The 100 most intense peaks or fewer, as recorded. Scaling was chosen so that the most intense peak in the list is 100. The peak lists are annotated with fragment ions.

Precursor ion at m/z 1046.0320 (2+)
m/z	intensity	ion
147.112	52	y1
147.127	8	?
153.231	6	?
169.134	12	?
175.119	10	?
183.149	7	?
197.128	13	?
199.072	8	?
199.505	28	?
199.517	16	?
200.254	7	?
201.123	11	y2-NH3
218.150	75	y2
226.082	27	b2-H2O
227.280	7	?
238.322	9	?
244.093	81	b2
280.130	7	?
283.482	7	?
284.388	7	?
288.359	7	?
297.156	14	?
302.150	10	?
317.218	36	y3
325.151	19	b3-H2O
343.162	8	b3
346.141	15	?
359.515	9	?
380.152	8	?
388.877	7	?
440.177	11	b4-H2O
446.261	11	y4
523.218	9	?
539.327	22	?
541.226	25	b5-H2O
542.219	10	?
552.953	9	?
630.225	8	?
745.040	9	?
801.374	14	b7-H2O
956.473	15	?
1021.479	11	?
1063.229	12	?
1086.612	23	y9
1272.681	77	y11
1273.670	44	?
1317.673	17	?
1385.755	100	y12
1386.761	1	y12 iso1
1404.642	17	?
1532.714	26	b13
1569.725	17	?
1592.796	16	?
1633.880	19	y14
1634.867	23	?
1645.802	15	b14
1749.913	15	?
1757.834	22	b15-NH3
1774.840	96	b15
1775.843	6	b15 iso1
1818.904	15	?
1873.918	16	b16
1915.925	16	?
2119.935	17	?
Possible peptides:
1. ENVDTFIGELREEIEVAK 99%
Modified residues: none
Chemical formula: C91H147N23O33
Monoisotopic mass: 2090.0532 Da
Explained intensity: 60%
Backbone bonds with an ion: 11 of 17
From protein: Glucose transport protein (GTP1, Q26579)
Species: Schistosoma mansoni
Residues the ladder does not order: E1-N2, T5-F6, G8-E9, L10-E13

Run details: Sampled organism(s): Schistosoma mansoni. Recorded for this sample: material: esophageal fragment; time: adult, 45 days after mouse infection. Proteolytic enzyme: trypsin.